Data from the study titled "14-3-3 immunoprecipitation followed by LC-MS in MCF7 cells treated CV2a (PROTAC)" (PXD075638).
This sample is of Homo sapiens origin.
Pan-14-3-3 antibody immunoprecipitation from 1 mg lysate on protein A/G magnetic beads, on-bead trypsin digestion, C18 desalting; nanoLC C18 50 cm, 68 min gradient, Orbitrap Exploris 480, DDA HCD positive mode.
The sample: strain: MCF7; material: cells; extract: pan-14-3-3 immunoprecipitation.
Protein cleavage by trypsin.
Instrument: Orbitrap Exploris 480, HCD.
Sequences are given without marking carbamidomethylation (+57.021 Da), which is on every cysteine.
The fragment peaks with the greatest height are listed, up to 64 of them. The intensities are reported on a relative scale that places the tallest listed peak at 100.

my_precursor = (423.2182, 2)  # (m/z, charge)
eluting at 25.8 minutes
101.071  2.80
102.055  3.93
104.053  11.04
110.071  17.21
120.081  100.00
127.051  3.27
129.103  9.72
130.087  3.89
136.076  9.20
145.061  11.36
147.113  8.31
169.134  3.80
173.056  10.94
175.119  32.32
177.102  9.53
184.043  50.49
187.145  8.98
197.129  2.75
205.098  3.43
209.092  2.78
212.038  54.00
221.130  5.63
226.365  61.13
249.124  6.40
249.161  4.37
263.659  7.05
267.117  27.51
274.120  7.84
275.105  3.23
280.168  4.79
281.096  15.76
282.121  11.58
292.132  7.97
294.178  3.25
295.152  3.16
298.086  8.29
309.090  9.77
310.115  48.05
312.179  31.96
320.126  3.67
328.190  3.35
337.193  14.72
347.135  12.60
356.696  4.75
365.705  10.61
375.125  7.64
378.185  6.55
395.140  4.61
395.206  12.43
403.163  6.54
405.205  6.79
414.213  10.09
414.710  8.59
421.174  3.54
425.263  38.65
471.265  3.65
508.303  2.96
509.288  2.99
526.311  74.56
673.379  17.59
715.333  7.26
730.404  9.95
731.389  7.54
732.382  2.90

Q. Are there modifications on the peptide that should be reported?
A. Yes. The peptide carries the following: deamidation on N1.

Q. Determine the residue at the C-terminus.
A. Arginine [R].

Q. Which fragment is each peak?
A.
* 175.12 = y1 +R
* 312.18 = y2 +H
* 425.26 = y3 +L
* 526.31 = y4 +T
* 263.66 = y4 2+
* 673.38 = y5 +F
* 337.19 = y5 2+
* 730.40 = y6 +G
* 365.71 = y6 2+
* 173.06 = b2 +N[+0.9840]G
* 320.13 = b3 +F
* 421.17 = b4 +T
* 295.15 = y2-NH3
* 508.30 = y4-H2O
* 509.29 = y4-NH3
* 328.19 = y5-H2O 2+
* 356.70 = y6-H2O 2+
* 403.16 = b4-H2O
* 145.06 = a2
* 292.13 = a3
* 414.21 = precursor-H2O 2+
* 177.10 = internal-GF-CO
* 205.10 = internal-GF
* 221.13 = internal-FT-CO
* 249.12 = internal-FT
* 110.07 = immonium H
* 120.08 = immonium F

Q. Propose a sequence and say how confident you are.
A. {"N[+0.9840]GFTLHR": 0.99}

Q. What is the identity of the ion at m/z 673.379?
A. Assignment for m/z 673.379: y5, i.e. the last 5 residues (FTLHR), charge 1+.

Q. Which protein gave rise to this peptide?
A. F-box/SPRY domain-containing protein 1 (FBXO45, P0C2W1), residues 128 to 134.